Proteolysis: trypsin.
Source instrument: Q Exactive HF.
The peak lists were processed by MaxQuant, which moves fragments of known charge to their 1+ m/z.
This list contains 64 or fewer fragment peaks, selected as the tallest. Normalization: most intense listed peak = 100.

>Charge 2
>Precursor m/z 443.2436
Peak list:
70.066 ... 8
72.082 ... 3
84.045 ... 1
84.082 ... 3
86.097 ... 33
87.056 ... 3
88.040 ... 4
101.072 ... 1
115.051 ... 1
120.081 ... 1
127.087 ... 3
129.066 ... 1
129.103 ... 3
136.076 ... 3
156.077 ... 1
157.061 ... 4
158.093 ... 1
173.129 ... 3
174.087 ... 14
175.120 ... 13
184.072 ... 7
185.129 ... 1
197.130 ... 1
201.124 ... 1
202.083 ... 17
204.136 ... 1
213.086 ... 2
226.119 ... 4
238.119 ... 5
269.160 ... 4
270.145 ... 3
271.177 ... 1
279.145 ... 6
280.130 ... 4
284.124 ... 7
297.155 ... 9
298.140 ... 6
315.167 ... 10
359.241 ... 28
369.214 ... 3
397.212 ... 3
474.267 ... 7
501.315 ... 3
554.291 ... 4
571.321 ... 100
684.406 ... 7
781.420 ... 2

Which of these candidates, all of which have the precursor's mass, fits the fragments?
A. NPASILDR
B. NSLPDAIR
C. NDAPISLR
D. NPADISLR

(B)
b and y ions with a match: 1 for A, 7 for B, 1 for C and 1 for D.

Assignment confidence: 99%
Marked peaks:
P immonium: 70.066
L/I immonium: 86.097
a1: 87.056
D immonium: 88.040
y1-17: 158.093
SL-28 internal: 173.129
a2: 174.087
y1: 175.120
b2-18: 184.072
AI internal: 185.129
SL internal: 201.124
b2: 202.083
PD internal: 213.086
y2-17: 271.177
PDA internal: 284.124
b3-18: 297.155
b3-17: 298.140
b3: 315.167
y3: 359.241
LPDA internal: 397.212
y4: 474.267
y5-17: 554.291
y5: 571.321
y6: 684.406